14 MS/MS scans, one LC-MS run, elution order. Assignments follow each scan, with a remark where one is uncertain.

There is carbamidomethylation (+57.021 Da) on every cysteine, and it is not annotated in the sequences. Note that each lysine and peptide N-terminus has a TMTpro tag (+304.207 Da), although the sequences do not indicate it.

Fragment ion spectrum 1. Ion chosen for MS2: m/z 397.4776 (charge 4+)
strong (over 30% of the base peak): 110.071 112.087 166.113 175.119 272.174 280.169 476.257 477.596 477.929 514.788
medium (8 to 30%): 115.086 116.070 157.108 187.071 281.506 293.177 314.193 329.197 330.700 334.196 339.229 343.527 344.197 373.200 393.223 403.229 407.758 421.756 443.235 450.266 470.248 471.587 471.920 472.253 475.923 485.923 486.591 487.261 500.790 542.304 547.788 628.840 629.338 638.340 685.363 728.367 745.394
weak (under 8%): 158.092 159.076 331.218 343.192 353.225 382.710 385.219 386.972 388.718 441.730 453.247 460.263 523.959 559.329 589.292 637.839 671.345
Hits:
* M[Oxidation]KNEERR - doubtful
Peak assignments:
mz,ion
112.087,Imm-R-NH3
157.108,y1-H2O+
158.092,y1-NH3+
166.113,y2++
175.119,y1+
314.193,y2-NH3+
331.218,y2+
393.223,prec-NH3++++
443.235,y3-NH3+
460.263,y3+
628.840,b5++
629.338,b5++ isotope

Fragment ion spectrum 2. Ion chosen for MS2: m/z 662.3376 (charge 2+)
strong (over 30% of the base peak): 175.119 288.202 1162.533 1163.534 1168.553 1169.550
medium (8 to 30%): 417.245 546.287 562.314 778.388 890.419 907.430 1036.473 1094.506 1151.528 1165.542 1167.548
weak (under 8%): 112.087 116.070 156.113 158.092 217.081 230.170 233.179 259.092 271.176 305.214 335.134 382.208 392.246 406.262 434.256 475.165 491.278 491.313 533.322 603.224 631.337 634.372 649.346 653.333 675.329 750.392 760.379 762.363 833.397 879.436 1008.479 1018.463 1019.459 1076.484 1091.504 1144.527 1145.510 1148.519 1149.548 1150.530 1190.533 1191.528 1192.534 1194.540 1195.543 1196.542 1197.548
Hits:
* EGASEEEIR - confident
Backbone bonds with an ion: 8 of 8; Order taken from the database: none
Peak assignments:
mz,ion
112.087,Imm-R-NH3
158.092,y1-NH3+
175.119,y1+
271.176,y2-NH3+
288.202,y2+
305.214,cleaved tag
406.262,a1+
417.245,y3+
434.256,b1+
475.165,SEEE internal
491.278,b2+
546.287,y4+
562.314,b3+
631.337,b4-H2O+
649.346,b4+
653.333,prec-H2O++
675.329,y5+
750.392,a5+
760.379,b5-H2O+
762.363,y6+
778.388,b5+
833.397,y7+
879.436,a6+
890.419,y8+
907.430,b6+
1008.479,a7+
1018.463,b7-H2O+
1036.473,b7+
1149.548,b8+

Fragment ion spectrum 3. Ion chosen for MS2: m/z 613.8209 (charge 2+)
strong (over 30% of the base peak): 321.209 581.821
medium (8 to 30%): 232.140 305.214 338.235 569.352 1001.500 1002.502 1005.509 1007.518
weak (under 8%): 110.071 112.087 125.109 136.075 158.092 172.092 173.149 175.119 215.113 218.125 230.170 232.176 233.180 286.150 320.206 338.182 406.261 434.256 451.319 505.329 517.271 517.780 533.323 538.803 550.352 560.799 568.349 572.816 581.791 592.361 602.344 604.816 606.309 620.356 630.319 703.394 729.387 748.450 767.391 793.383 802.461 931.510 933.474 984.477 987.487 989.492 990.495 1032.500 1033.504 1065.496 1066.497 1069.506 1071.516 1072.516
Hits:
* EVSM[Oxidation]VEGR - fairly confident
Backbone bonds with an ion: 6 of 7; Order taken from the database: V5-E6
Peak assignments:
mz,ion
112.087,Imm-R-NH3
158.092,y1-NH3+
175.119,y1+
215.113,y2-NH3+
232.140,y2+
305.214,cleaved tag
406.261,a1+
434.256,b1+
505.329,a2+
533.323,b2+
581.821,prec-CH4SO++
592.361,a3+
602.344,b3-H2O+
604.816,prec-H2O++
620.356,b3+
630.319,y6-CH4SO+
703.394,b4-CH4SO+
729.387,y7-CH4SO+
767.391,b4+
793.383,y7+
802.461,b5-CH4SO+

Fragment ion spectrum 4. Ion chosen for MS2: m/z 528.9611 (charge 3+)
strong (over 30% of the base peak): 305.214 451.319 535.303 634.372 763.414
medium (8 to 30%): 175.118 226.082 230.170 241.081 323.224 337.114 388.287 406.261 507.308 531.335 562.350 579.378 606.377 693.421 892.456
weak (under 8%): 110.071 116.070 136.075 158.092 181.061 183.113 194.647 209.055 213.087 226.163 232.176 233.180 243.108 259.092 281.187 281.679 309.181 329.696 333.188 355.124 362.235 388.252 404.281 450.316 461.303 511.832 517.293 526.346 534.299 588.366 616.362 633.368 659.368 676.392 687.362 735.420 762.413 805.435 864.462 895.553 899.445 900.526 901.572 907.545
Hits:
* TEVEENQK - confident
Backbone bonds with an ion: 7 of 7; Order taken from the database: none
Peak assignments:
mz,ion
226.163,y1++
241.081,EE-H2O internal
243.108,NQ internal
259.092,EE internal
281.679,y2-NH3++
305.214,cleaved tag
406.261,b1+
451.319,y1+
507.308,a2+
517.293,b2-H2O+
535.303,b2+
562.350,y2-NH3+
579.378,y2+
606.377,a3+
616.362,b3-H2O+
634.372,b3+
676.392,y3-NH3+
693.421,y3+
735.420,a4+
763.414,b4+
805.435,y4-NH3+
864.462,a5+
892.456,b5+

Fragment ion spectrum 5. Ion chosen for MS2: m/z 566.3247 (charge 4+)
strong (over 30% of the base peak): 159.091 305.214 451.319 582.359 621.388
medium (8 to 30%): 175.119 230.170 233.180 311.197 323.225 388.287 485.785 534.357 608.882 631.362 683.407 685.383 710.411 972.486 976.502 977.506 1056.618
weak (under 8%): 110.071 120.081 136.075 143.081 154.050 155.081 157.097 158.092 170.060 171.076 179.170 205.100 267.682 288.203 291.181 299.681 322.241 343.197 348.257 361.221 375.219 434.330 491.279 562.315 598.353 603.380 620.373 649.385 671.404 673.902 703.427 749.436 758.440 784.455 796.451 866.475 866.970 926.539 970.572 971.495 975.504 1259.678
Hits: no reliable match

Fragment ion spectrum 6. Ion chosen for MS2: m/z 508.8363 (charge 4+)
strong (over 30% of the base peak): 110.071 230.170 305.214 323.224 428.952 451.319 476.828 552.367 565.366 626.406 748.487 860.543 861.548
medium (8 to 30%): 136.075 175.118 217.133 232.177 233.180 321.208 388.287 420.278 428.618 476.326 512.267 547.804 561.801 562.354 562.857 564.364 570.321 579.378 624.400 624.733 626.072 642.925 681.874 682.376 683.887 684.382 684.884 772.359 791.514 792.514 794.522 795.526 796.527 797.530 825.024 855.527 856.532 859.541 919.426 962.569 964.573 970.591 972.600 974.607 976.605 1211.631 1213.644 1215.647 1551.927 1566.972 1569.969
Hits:
* KKDPVTK - leaning
Peak assignments:
mz,ion
305.214,cleaved tag
428.952,b3+++
451.319,y1+
552.367,y2+
642.925,b3++
748.487,y4+
791.514,b6++

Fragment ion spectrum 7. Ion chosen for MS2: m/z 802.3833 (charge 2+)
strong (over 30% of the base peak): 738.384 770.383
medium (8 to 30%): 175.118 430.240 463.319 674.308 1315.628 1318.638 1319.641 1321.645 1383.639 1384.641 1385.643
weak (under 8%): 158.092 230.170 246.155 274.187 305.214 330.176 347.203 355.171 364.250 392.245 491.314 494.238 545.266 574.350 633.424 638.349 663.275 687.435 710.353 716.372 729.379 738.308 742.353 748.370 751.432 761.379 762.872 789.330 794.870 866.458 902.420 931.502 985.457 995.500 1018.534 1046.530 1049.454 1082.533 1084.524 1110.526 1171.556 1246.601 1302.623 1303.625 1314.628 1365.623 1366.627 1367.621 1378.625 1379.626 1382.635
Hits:
* SVM[Oxidation]IDEDM[Oxidation]TAR - fairly confident
Backbone bonds with an ion: 10 of 10; Order taken from the database: none
Peak assignments:
mz,ion
158.092,y1-NH3+
175.118,y1+
246.155,y2+
305.214,cleaved tag
330.176,y3-NH3+
347.203,y3+
364.250,a1+
392.245,b1+
430.240,y4-CH4SO+
463.319,a2+
491.314,b2+
494.238,y4+
545.266,y5-CH4SO+
574.350,b3-CH4SO+
638.349,b3+
674.308,y6-CH4SO+
687.435,b4-CH4SO+
738.308,y6+
751.432,b4+
770.383,prec-CH4SO++
789.330,y7-CH4SO+
866.458,b5+
902.420,y8-CH4SO+
931.502,b6-CH4SO+
995.500,b6+
1046.530,b7-CH4SO+
1049.454,y9-CH4SO+
1082.533,a7+
1110.526,b7+

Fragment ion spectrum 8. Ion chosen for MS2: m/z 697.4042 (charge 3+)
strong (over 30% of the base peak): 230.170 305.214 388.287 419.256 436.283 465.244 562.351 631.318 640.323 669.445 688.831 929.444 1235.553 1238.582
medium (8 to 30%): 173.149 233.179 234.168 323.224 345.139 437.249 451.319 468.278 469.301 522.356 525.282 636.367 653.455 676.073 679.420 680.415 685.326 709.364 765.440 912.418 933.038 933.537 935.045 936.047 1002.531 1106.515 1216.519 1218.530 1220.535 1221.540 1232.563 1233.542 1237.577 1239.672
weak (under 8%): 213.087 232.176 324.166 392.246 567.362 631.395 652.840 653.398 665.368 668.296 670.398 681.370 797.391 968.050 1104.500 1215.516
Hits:
* KAEM[Oxidation]LQNEAK - fairly confident
Backbone bonds with an ion: 4 of 9; Order taken from the database: K1-E3, M4-Q6, N7-E8
Peak assignments:
mz,ion
305.214,cleaved tag
451.319,y1+
469.301,b3++
522.356,y2+
676.073,prec-CH4SO+++
765.440,y4+

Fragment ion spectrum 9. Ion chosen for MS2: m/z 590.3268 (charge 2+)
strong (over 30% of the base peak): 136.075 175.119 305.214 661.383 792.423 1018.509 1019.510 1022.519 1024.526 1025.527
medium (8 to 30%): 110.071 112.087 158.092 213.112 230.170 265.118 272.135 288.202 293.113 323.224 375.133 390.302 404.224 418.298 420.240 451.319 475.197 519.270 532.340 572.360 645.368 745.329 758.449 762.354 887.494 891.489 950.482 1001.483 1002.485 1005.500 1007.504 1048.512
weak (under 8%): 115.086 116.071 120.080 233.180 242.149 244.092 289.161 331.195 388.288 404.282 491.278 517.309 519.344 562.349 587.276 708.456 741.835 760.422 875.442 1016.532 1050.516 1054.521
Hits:
* INEMVNR - confident
Backbone bonds with an ion: 6 of 6; Order taken from the database: none
Peak assignments:
mz,ion
112.087,Imm-R-NH3
158.092,y1-NH3+
175.119,y1+
272.135,y2-NH3+
289.161,y2+
305.214,cleaved tag
375.133,NEM internal
390.302,a1+
418.298,b1+
519.270,y4+
532.340,b2+
661.383,b3+
745.329,y6-NH3+
762.354,y6+
792.423,b4+
891.489,b5+

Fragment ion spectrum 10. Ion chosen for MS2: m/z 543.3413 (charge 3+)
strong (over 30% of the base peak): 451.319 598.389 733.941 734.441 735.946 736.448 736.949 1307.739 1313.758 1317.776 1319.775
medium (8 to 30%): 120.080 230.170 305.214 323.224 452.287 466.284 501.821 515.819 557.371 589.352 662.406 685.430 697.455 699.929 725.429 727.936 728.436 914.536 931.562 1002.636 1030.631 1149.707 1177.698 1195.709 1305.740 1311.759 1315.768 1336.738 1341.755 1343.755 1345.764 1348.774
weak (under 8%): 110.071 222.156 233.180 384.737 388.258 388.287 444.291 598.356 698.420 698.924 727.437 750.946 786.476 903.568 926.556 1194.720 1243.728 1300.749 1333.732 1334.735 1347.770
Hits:
* RLQTQVFK - confident
Backbone bonds with an ion: 4 of 7; Order taken from the database: R1-Q3, T4-Q5
Peak assignments:
mz,ion
120.080,Imm-F
305.214,cleaved tag
451.319,y1+
466.284,b5++
515.819,b6++
557.371,b2-NH3+
589.352,b7++
598.389,y2+
685.430,b3-NH3+
697.455,y3+
786.476,b4-NH3+
903.568,a5+
914.536,b5-NH3+
926.556,y5+
931.562,b5+
1002.636,a6+
1030.631,b6+
1149.707,a7+
1177.698,b7+

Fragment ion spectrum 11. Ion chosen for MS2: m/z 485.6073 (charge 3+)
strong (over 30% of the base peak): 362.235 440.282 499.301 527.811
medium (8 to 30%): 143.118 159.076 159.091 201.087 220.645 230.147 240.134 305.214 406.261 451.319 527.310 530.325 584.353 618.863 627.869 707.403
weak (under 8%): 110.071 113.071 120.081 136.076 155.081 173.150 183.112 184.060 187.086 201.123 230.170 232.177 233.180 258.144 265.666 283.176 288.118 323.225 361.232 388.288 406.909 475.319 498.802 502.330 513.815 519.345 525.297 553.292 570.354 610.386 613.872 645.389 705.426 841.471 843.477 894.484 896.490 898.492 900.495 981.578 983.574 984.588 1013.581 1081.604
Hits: no peptide assigned

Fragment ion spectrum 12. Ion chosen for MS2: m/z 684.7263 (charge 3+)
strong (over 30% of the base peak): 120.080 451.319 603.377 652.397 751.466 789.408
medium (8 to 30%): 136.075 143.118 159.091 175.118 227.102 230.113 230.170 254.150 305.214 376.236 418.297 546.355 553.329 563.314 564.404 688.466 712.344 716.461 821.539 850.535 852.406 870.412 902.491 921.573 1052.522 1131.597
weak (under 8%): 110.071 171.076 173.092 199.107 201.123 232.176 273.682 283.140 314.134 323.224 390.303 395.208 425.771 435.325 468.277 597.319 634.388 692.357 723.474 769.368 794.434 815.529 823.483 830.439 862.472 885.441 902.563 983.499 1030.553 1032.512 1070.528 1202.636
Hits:
* FTVVVATQLPESTSLR - confident
Backbone bonds with an ion: 11 of 15; Order taken from the database: F1-T2, S12-L15
Peak assignments:
mz,ion
120.080,Imm-F
173.092,AT internal
175.118,y1+
199.107,PE-CO internal
201.123,TV internal
227.102,PE internal
230.113,TQ internal
305.214,cleaved tag
314.134,PES internal
395.208,y7++
553.329,b2+
563.314,y5+
634.388,b3-H2O+
652.397,b3+
692.357,y6+
723.474,a4+
751.466,b4+
789.408,y7+
850.535,b5+
902.491,y8+
921.573,b6+
1030.553,y9+
1131.597,y10+
1202.636,y11+
Likely interfering peptide: YEDGTLSLTSTSDLQSGIIK, charge 4, m/z 684.87; its peaks: y1+ 451.319, y2+ 564.404, b2+ 597.319, b3+ 712.344, b4+ 769.368, y5+ 821.539, b5+ 870.412, b6+ 983.499, b7+ 1070.528

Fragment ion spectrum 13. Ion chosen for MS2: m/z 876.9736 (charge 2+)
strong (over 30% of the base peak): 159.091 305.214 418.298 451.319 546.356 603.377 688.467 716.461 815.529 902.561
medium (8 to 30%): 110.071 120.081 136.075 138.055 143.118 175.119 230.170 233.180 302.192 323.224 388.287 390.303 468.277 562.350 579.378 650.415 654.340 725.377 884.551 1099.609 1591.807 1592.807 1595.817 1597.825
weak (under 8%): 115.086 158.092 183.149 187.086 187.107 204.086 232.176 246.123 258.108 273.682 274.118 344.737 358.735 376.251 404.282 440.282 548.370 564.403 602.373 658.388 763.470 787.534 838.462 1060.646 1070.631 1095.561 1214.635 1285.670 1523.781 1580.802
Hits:
* YADALQEIIQER - fairly confident
Backbone bonds with an ion: 7 of 11; Order taken from the database: Q6-E7, I8-E11
Peak assignments:
mz,ion
136.075,Imm-Y
158.092,y1-NH3+
175.119,y1+
305.214,cleaved tag
440.282,a1+
468.277,b1+
654.340,b3+
658.388,y5+
725.377,b4+
838.462,b5+
1095.561,b7+
1099.609,y9+
1214.635,y10+
1285.670,y11+

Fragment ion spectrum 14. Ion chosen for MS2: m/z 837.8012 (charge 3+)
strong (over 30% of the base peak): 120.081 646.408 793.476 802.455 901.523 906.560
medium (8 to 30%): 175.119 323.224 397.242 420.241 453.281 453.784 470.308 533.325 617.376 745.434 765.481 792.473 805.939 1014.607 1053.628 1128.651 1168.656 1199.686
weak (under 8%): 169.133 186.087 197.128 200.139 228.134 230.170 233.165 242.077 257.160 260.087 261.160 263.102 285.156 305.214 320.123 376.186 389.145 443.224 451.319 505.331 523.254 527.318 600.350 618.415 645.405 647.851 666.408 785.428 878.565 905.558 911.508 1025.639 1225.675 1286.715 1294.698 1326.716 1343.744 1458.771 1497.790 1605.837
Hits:
* DILFLFDGSANLVGQFPVVR - confident
Backbone bonds with an ion: 17 of 19; Order taken from the database: P17-V19
Peak assignments:
mz,ion
120.081,Imm-F
169.133,PV-CO internal
175.119,y1+
186.087,AN internal
197.128,PV internal
200.139,NL-CO internal
228.134,NL internal
233.165,LF-CO internal
242.077,DGS-H2O internal
257.160,y2-NH3+
260.087,DGS internal
261.160,LF internal
263.102,FD internal
285.156,VGQ internal
305.214,cleaved tag
320.123,FDG internal
376.186,LFD internal
420.241,b1+
453.281,y4-NH3+
470.308,y4+
505.331,a2+
523.254,FLFD internal
533.325,b2+
600.350,y11++
617.376,y5+
618.415,a3+
646.408,b3+
745.434,y6+
765.481,a4+
785.428,y7-NH3+
793.476,b4+
802.455,y7+
878.565,a5+
901.523,y8+
906.560,b5+
1014.607,y9+
1025.639,a6+
1053.628,b6+
1128.651,y10+
1168.656,b7+
1199.686,y11+
1225.675,b8+
1286.715,y12+
1294.698,b9-H2O+
1326.716,y13-NH3+
1343.744,y13+
1458.771,y14+
1497.790,b11+
1605.837,y15+

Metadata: Sample from Homo sapiens. Peptides were produced with trypsin as the protease. Spectra from Orbitrap Exploris 480, fragmentation method HCD.